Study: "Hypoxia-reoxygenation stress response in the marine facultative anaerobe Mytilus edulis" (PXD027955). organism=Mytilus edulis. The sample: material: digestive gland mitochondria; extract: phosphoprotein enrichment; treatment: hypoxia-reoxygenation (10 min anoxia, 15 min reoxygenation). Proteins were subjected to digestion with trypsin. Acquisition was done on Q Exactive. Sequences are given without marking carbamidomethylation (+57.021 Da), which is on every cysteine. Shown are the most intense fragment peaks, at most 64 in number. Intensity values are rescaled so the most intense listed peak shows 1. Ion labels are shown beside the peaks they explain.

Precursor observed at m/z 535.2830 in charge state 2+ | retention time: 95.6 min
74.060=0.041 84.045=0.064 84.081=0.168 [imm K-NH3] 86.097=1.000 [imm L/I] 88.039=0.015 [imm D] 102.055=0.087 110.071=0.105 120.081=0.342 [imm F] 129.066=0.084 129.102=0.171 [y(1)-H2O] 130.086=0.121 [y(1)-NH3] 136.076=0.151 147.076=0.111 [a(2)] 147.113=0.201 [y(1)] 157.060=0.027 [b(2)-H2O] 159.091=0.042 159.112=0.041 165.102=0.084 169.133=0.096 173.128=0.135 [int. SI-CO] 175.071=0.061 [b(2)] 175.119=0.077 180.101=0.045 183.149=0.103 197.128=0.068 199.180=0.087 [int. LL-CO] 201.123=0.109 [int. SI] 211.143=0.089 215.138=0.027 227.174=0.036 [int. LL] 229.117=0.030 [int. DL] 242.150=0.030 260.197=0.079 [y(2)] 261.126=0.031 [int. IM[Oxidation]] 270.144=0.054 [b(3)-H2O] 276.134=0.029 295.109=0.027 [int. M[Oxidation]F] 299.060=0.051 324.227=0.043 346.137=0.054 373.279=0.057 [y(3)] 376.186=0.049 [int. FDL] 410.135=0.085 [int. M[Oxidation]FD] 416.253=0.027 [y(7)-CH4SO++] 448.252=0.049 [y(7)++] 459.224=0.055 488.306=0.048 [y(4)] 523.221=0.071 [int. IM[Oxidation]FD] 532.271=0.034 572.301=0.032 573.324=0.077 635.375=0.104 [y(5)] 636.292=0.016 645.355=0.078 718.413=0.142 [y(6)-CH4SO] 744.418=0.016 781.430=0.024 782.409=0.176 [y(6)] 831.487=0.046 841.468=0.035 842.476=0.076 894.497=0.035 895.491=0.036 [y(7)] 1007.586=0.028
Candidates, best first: {"SSIM[Oxidation]FDLLK": "confident"}
Modifications: oxidation on M4; Theoretical neutral mass: 1068.5525 Da; Precursor mass error: -1.0 ppm; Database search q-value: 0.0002; Protein: Methyltransferase FkbM domain-containing protein (MEDL_57138, A0A8S3URS7); Species: Mytilus edulis; Observed mass: 1068.551 Da; Residues whose order the peaks leave open: none